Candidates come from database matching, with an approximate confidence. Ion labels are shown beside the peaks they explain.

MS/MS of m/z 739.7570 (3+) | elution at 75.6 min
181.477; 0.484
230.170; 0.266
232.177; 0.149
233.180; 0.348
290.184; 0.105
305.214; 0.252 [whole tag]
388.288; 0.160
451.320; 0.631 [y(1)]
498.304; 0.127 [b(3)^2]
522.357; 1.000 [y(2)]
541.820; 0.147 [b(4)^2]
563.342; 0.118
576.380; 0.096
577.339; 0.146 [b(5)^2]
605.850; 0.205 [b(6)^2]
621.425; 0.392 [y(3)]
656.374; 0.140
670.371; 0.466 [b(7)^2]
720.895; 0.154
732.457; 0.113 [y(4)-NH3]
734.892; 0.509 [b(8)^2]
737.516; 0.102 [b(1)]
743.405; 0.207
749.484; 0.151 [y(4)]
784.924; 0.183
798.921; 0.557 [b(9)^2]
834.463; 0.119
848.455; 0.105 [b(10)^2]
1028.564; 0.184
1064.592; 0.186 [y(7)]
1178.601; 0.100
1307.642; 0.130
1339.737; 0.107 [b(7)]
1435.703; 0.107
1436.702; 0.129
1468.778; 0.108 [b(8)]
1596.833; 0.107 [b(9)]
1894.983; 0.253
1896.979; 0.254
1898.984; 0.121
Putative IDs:
1. (tmtpro)-K(tmtpro)EESAGEEQVAK(tmtpro) (secure, 99%)
PTMs: a TMTpro tag on the N-terminus, a TMTpro tag on K1 and a TMTpro tag on K12; Theoretical neutral mass: 2216.2470 Da; Error: +1.0 ppm; Share of listed intensity explained: 59%; From protein: Neurofilament light polypeptide (Nefl, P08551); Position in protein: 529-540; Order taken from the database: none

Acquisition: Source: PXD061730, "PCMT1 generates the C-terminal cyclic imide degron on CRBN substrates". The study's record names Homo sapiens and Mus musculus. Recorded for this sample: run type: fraction series; material: hippocampus; tmt channels: wild type and Crbn knockout mice (4 each); fraction: 14. Proteins were digested with trypsin. These are HCD spectra acquired on Orbitrap Eclipse.